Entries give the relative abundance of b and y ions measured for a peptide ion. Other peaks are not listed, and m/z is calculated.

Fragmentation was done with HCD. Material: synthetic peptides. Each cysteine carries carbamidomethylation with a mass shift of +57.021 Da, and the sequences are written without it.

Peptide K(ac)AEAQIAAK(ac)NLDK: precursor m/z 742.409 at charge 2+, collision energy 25
147.113[6] "y1"|242.150[61] "b2"|262.140[12] "y2"|371.193[51] "b3"|375.224[7] "y3"|442.230[30] "b4"
489.267[28] "y4"|570.288[28] "b5"|621.838[3] "y11²⁺"|659.372[23] "y5"|683.372[32] "b6"|730.409[43] "y6"
754.409[16] "b7"|801.446[100] "y7"|825.446[7] "b8"|914.531[65] "y8"|995.552[11] "b9"|1042.589[46] "y9"
1109.595[5] "b10"|1113.626[54] "y10"|1222.679[6] "b11"|1242.669[65] "y11"|1313.706[14] "y12"|1337.706[5] "b12"

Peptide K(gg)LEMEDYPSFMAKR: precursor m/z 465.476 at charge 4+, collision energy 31
175.119[23] "y1"|279.486[6] "y7³⁺"|303.214[4] "y2"|326.684[5] "y5²⁺"|356.229[19] "b2"|370.200[9] "y6²⁺"
374.251[17] "y3"|418.726[100] "y7²⁺"|485.272[42] "b3"|500.258[18] "y8²⁺"|505.292[20] "y4"|557.771[5] "y9²⁺"
616.312[13] "b4"|622.292[3] "y10²⁺"|652.360[29] "y5"|739.392[52] "y6"|836.445[64] "y7"|860.382[10] "b6"

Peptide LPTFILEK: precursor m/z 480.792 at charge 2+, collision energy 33
147.113[22] "y1"|211.144[10] "b2"|276.155[15] "y2"|312.192[3] "b3"|389.239[25] "y3"|424.250[100] "y7²⁺"
459.260[20] "b4"|502.324[18] "y4"|572.344[10] "b5"|649.392[42] "y5"|750.440[74] "y6"|847.492[41] "y7"

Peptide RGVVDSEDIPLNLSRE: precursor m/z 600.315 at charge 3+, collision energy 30
148.060[7] "y1"|304.162[1] "y2"|313.198[2] "b3"|372.188[1] "b7²⁺"|391.194[8] "y3"|412.267[7] "b4"
414.732[59] "y7²⁺"|471.274[3] "y8²⁺"|486.243[2] "b9²⁺"|504.278[7] "y4"|527.294[11] "b5"|534.770[1] "b10²⁺"
591.312[2] "b11²⁺"|614.326[6] "b6"|618.321[33] "y5"|731.405[16] "y6"|743.368[7] "b7"|826.442[2] "b15²⁺"
828.457[85] "y7"|858.395[100] "b8"|971.479[31] "b9"|1056.568[2] "y9"

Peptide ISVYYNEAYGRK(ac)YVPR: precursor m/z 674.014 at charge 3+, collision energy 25
201.123[13] "b2"|300.192[4] "b3"|459.269[3] "y7²⁺"|463.255[1] "b4"|540.801[3] "y8²⁺"|576.320[5] "y9²⁺"
640.841[4] "y10²⁺"|697.862[21] "y11²⁺"|779.394[59] "y12²⁺"|860.926[100] "y13²⁺"|910.460[67] "y14²⁺"|953.976[70] "y15²⁺"

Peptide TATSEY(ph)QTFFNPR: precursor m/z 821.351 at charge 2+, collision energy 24
173.092[19] "b2"|272.172[73] "y2"|274.140[16] "b3"|386.215[54] "y3"|490.214[4] "b5"|533.283[41] "y4"
680.352[40] "y5"|684.785[39] "y10²⁺"|733.244[7] "b6"|735.308[100] "y11²⁺"|781.399[39] "y6"|861.303[6] "b7"
909.458[31] "y7"|1152.487[44] "y8"|1256.487[12] "b10"|1281.530[18] "y9"|1368.562[37] "y10"|1370.530[14] "b11"